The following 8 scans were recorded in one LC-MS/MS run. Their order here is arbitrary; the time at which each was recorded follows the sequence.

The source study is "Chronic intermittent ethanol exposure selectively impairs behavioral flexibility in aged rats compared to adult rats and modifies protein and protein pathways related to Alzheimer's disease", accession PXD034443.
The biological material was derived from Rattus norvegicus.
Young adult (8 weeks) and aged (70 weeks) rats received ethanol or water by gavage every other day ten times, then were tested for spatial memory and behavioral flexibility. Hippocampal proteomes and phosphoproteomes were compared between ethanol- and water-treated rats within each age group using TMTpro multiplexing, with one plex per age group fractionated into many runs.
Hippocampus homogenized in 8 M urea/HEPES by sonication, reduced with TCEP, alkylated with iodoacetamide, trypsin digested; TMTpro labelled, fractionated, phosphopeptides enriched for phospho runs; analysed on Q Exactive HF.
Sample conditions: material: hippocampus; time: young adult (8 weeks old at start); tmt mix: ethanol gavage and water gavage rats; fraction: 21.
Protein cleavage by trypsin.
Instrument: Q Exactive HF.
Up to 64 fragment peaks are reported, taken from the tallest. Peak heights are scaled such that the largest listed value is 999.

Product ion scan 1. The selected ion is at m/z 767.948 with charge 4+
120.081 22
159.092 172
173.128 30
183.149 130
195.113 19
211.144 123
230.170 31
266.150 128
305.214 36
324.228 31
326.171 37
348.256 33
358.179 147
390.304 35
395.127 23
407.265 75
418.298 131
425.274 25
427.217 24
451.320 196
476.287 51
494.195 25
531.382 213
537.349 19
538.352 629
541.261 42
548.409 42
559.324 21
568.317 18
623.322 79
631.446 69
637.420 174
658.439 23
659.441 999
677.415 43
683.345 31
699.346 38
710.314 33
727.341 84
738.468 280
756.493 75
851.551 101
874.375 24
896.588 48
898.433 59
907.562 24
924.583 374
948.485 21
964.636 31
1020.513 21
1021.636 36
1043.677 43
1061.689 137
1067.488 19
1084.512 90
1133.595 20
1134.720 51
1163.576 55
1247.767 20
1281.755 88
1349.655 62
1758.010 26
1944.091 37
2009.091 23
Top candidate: (+304.21)-LLQPPAPIM(+15.99)PLDTNWPLLTVSK(+304.21)
Posterior probability: 0.99
Also possible: n/a
Matched peaks: b3 = 659.441, y2 = 538.352, b6 = 924.583, y4 = 738.468, b2 = 531.382, y1 = 451.320, y3 = 637.420, W immonium = 159.092, internal PIM(+15.99) = 358.179, y7 = 1061.689, b1 = 418.298, internal PI-CO = 183.149, internal PPA = 266.150, internal PI = 211.144, y5 = 851.551, b9 = 1281.755, internal PLDTNW = 727.341, internal PPAPIM(+15.99) = 623.322, b4 = 756.493, a3 = 631.446, b8 = 1134.720, internal PPAPI = 476.287, a6 = 896.588, y7-H2O = 1043.677, internal PLDTN = 541.261, internal PLD = 326.171, b15-CH4SO = 1944.091, b7 = 1021.636, intact tag = 305.214, a1 = 390.304, internal PLL = 324.228, internal PIM(+15.99)PLD = 683.345, y6 = 964.636, b14-CH4SO = 1758.010, internal PLLT = 425.274, b6-NH3 = 907.562, internal PLDT = 427.217, y8 = 1247.767, internal PP = 195.113, internal PIM(+15.99)PL = 568.317
Elution time: 103.9 minutes

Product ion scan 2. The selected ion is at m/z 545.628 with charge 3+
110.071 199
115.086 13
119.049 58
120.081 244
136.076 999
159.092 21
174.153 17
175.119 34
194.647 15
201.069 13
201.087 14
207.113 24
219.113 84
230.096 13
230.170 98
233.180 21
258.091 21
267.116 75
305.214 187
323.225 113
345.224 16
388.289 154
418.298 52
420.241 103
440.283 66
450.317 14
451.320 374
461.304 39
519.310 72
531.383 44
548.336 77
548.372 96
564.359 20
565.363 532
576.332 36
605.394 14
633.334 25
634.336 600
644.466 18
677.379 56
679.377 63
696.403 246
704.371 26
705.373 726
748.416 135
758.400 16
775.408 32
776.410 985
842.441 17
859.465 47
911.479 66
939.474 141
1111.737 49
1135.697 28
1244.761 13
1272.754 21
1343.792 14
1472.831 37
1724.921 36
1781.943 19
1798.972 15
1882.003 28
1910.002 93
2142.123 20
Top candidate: (+304.21)-DVDAAYMNK(+304.21)
Posterior probability: 0.99
Also possible: n/a
Matched peaks: Y immonium = 136.076, b5 = 776.410, b4 = 705.373, b3 = 634.336, y2 = 565.363, y1 = 451.320, y3 = 696.403, intact tag = 305.214, b6 = 939.474, a5 = 748.416, b1 = 420.241, y2-NH3 = 548.336, b2 = 519.310, a6 = 911.479, y3-NH3 = 679.377, a4 = 677.379, y4 = 859.465, y4-NH3 = 842.441, b5-H2O = 758.400
Elution time: 51.8 minutes

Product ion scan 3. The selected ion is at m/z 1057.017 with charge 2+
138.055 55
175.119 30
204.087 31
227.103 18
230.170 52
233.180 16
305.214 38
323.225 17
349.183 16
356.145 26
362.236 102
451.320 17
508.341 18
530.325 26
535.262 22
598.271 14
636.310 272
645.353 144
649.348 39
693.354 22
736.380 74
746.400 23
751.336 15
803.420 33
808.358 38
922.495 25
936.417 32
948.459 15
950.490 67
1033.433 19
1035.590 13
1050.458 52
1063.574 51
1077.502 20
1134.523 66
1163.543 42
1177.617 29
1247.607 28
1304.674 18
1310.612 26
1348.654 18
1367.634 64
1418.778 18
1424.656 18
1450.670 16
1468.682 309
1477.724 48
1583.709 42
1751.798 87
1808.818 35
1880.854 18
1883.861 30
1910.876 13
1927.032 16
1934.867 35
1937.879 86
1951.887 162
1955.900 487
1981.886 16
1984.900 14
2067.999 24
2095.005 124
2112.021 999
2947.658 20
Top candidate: (+304.21)-GPADTGFLNQGDTWSSR
Posterior probability: 0.99
Also possible: n/a
Matched peaks: y13 = 1468.682, y5 = 636.310, b4 = 645.353, b1 = 362.236, y16 = 1751.798, b7 = 950.490, y12 = 1367.634, y9 = 1050.458, b8 = 1063.574, b12 = 1477.724, y14 = 1583.709, y10 = 1163.543, intact tag = 305.214, y7 = 808.358, b6 = 803.420, y8 = 936.417, y1 = 175.119, b9 = 1177.617, y11 = 1310.612, b3 = 530.325, a7 = 922.495, b5 = 746.400, y4 = 535.262, y9-NH3 = 1033.433, y13-H2O = 1450.670, y3 = 349.183, y6 = 751.336
Elution time: 66.4 minutes

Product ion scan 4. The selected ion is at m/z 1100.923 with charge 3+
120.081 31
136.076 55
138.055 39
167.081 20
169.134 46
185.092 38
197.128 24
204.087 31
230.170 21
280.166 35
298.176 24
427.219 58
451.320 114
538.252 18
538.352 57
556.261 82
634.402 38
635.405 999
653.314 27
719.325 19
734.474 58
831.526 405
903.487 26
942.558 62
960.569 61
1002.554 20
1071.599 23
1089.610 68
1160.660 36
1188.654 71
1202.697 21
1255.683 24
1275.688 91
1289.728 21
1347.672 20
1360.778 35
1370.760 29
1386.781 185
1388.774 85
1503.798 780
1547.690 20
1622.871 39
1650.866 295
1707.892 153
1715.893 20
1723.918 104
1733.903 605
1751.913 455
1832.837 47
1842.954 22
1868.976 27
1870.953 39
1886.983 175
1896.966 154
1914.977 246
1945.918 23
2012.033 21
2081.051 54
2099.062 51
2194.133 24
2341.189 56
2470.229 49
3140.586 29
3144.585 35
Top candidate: (+304.21)-SRPEEVSVSLDFTYPSLEEPVPSK(+304.21)
Posterior probability: 0.99
Also possible: n/a
Matched peaks: y3 = 635.405, b11 = 1503.798, b13-H2O = 1733.903, b13 = 1751.913, y5 = 831.526, b12 = 1650.866, b14 = 1914.977, y10 = 1386.781, a14 = 1886.983, b14-H2O = 1896.966, y1 = 451.320, a13 = 1723.918, b9 = 1275.688, b10 = 1388.774, internal PSLEE = 556.261, b8 = 1188.654, y7 = 1089.610, y6-H2O = 942.558, y6 = 960.569, internal PSLE = 427.219, y4 = 734.474, y2 = 538.352, b18 = 2341.189, Y immonium = 136.076, b16-H2O = 2081.051, b16 = 2099.062, b19 = 2470.229, internal PV-CO = 169.134, a12 = 1622.871, internal PS = 185.092, a8 = 1160.660, internal PSL-H2O = 280.166, a10 = 1360.778, F immonium = 120.081, b10-H2O = 1370.760, internal PSLEEP = 653.314, b5 = 903.487, internal PV = 197.128, internal PSL = 298.176, b17-H2O = 2194.133, y7-H2O = 1071.599, y8 = 1202.697, y9 = 1289.728, b15 = 2012.033, internal PS-H2O = 167.081, b6 = 1002.554
Elution time: 83.0 minutes

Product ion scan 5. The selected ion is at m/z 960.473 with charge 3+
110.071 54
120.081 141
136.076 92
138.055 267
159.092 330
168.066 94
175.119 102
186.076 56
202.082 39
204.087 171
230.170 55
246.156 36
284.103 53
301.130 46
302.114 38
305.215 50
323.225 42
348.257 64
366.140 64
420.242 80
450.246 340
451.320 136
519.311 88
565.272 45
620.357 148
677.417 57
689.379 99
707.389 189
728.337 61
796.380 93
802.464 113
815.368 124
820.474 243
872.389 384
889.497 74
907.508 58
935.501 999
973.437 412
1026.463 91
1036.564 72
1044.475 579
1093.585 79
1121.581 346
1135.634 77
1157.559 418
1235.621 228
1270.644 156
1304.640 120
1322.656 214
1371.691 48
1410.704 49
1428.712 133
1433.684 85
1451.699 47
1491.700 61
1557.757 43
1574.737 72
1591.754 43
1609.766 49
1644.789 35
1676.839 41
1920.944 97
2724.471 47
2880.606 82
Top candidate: (+304.21)-DVTSLDWNSEGTLLATGSYDGFAR
Posterior probability: 0.99
Also possible: n/a
Matched peaks: b6 = 935.501, y10 = 1044.475, y11 = 1157.559, y9 = 973.437, y8 = 872.389, b7 = 1121.581, y4 = 450.246, W immonium = 159.092, b5 = 820.474, b8 = 1235.621, b9 = 1322.656, b4 = 707.389, y12 = 1270.644, b3 = 620.357, F immonium = 120.081, y14 = 1428.712, y7 = 815.368, b9-H2O = 1304.640, b5-H2O = 802.464, y1 = 175.119, b4-H2O = 689.379, Y immonium = 136.076, y10-H2O = 1026.463, b2 = 519.311, b10-H2O = 1433.684, b1 = 420.242, a7 = 1093.585, y6 = 728.337, b11-NH3 = 1491.700, a6 = 907.508, intact tag = 305.215, y14-H2O = 1410.704, b12 = 1609.766, y13 = 1371.691, b10 = 1451.699, internal WN = 301.130, y5 = 565.272, y15 = 1557.757, b12-H2O = 1591.754, internal NS = 202.082, internal DW = 302.114, y2 = 246.156, y16 = 1644.789
Elution time: 93.6 minutes

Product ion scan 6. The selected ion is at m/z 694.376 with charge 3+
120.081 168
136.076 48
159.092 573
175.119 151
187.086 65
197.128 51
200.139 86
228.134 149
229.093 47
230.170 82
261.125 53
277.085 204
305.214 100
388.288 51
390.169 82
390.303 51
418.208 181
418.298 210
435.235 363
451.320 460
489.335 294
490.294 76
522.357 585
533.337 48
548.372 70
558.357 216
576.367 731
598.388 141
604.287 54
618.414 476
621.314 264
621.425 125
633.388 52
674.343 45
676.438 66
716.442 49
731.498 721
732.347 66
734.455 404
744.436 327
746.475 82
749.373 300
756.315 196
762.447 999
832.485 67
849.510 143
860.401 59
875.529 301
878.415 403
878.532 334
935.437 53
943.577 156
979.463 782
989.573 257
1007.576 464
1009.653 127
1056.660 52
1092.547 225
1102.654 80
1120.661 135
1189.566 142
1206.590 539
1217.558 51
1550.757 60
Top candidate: (+304.21)-LASWINLTEQWPYR
Posterior probability: 0.99
Also possible: n/a
Matched peaks: b4 = 762.447, y7 = 979.463, b3 = 576.367, W immonium = 159.092, y9 = 1206.590, a4 = 734.455, y6 = 878.415, y3 = 435.235, b4-H2O = 744.436, b5 = 875.529, y5 = 749.373, b2 = 489.335, y4 = 621.314, b6 = 989.573, y8 = 1092.547, b3-H2O = 558.357, b1 = 418.298, y3-NH3 = 418.208, y1 = 175.119, internal IN = 228.134, y9-NH3 = 1189.566, intact tag = 305.214, internal IN-CO = 200.139, b7 = 1102.654, a3 = 548.372, y5-NH3 = 732.347, y6-H2O = 860.401, y4-NH3 = 604.287, internal PY = 261.125, a1 = 390.303, Y immonium = 136.076
Likely also present: (+304.21)-TVLIM(+15.99)ELINNVAK(+304.21) (3+), giving y1 = 451.320, y2 = 522.357, b3 = 618.414, y3 = 621.425, b4 = 731.498, y5 = 849.510, b5 = 878.532, b6 = 1007.576, b7 = 1120.661
Elution time: 99.1 minutes

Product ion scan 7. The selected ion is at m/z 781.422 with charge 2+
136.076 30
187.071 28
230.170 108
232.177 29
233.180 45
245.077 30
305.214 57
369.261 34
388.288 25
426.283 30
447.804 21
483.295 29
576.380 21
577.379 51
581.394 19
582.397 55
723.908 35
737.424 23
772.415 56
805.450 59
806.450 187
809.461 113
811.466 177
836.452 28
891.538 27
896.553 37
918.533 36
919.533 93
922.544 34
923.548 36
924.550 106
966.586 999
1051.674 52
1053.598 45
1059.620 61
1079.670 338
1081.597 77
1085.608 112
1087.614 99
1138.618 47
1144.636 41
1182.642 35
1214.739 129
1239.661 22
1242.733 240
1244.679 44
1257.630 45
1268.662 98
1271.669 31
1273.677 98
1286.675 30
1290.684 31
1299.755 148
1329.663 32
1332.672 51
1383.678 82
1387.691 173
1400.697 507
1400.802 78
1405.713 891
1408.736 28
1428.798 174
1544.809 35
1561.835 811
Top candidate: (+304.21)-K(+304.21)NDIYGED
Posterior probability: 0.98
Also possible: n/a
Matched peaks: b3 = 966.586, precursor = 1561.835, b4 = 1079.670, b5 = 1242.733, b7 = 1428.798, b6 = 1299.755, a5 = 1214.739, a7 = 1400.802, intact tag = 305.214, precursor-H2O++ = 772.415, a4 = 1051.674, y2-H2O = 245.077, Y immonium = 136.076
Elution time: 42.3 minutes

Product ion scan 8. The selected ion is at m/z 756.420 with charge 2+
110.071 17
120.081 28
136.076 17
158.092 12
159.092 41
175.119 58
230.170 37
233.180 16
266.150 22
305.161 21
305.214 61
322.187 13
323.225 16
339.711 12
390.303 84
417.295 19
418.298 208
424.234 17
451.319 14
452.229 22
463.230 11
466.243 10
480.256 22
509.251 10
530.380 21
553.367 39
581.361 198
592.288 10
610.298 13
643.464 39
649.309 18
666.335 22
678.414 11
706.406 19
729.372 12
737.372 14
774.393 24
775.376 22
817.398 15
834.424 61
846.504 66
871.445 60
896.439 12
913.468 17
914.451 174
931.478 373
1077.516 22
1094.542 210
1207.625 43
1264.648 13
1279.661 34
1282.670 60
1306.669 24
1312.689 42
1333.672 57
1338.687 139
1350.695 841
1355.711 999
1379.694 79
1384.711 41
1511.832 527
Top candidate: (+304.21)-LYPPAWGTFR
Posterior probability: 0.99
Also possible: n/a
Matched peaks: precursor = 1511.832, y8 = 931.478, y9 = 1094.542, b1 = 418.298, b2 = 581.361, y8-NH3 = 914.451, a1 = 390.303, b5 = 846.504, intact tag = 305.214, y7 = 834.424, y1 = 175.119, W immonium = 159.092, a2 = 553.367, F immonium = 120.081, y5 = 666.335, y9-NH3 = 1077.516, y4 = 480.256, internal PPAW = 452.229, internal PPA = 266.150, y2-NH3 = 305.161, y5-NH3 = 649.309, y8-H2O = 913.468, Y immonium = 136.076, y7-NH3 = 817.398, y6 = 737.372, internal PPAWGT = 610.298, y2 = 322.187, y1-NH3 = 158.092, y4-NH3 = 463.230, b3 = 678.414, internal PPAWG = 509.251, y8++ = 466.243
Elution time: 80.9 minutes